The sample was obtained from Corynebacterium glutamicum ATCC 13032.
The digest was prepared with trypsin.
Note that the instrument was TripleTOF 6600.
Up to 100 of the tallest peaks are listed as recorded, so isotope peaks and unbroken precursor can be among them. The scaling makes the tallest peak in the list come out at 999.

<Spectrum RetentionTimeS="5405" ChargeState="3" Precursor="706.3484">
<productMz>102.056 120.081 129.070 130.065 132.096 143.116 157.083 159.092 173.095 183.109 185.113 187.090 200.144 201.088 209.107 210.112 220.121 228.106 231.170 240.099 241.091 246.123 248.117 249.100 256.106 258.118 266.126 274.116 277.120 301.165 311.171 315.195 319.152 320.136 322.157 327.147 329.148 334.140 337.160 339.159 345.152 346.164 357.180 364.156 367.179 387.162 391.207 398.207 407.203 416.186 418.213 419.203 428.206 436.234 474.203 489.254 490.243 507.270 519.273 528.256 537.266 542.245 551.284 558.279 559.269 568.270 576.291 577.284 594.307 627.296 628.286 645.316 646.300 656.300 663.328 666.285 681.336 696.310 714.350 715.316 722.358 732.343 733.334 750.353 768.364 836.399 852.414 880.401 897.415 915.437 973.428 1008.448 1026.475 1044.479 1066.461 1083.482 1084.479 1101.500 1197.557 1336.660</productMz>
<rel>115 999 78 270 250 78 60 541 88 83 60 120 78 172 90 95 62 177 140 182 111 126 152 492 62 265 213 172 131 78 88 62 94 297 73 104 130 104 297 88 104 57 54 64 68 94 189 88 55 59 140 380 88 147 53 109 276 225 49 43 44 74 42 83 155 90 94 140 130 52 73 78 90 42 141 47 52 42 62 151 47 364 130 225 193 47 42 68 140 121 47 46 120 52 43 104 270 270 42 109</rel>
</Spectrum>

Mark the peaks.
231.17 y2, 266.13 b2, 337.16 b3, 436.23 b4, 507.27 b5, 594.31 b6, 681.34 b7, 768.36 b8, 915.44 b9, 1044.48 b10, 1101.50 b11, 248.12 b2-H2O, 249.10 b2-NH3, 319.15 b3-H2O, 320.14 b3-NH3, 418.21 b4-H2O, 419.20 b4-NH3, 489.25 b5-H2O, 490.24 b5-NH3, 576.29 b6-H2O, 577.28 b6-NH3, 663.33 b7-H2O, 750.35 b8-H2O, 897.42 b9-H2O, 1026.48 b10-H2O, 1083.48 b11-H2O, 1084.48 b11-NH3, 542.25 b11-H2O++, 1197.56 b12-NH3, 201.09 int(AE), 277.12 int(FE), 329.15 int(AEQ), 334.14 int(FEG), 357.18 int(EQV), 474.20 int(SWAE), 102.06 imm E, 120.08 imm F, 159.09 imm W

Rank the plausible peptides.
QHAVASSSFEGLASWAEQVL (prob. 99%)

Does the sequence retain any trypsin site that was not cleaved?
No missed sites.

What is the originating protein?
Thiazole synthase (thiG, Q8NNY6), residues 241 to 260.

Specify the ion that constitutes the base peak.
m/z 120.081: imm F, the immonium ion of phenylalanine.